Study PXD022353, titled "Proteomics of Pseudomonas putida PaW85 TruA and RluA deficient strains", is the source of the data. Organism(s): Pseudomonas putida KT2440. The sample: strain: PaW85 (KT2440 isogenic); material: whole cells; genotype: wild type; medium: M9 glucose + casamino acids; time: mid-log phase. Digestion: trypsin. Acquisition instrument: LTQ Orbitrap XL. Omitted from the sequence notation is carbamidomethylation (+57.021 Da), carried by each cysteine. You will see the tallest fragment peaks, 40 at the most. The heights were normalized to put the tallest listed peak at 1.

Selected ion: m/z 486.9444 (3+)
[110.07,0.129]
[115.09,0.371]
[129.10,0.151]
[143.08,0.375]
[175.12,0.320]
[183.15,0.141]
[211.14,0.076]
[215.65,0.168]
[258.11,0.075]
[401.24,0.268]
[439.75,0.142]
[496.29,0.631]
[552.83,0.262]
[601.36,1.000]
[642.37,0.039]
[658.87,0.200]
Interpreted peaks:
175.12  y1 +R
215.65  y3^2+ +VR
642.37  y5 +PD
439.75  y7^2+ +VH
496.29  y8^2+ +I
552.83  y9^2+ +I
601.36  y10^2+ +P
401.24  y10^3+
658.87  y11^2+ +D
143.08  b2 +AA
258.11  b3 +D
115.09  a2
183.15  int. PI-28
211.14  int. PI
110.07  immonium H
Candidate sequences: {"AADPIIVHPDVRR": 0.99}
Elemental formula: C64H107N21O18; Error: +0.7 ppm; Share of listed intensity explained: 97%; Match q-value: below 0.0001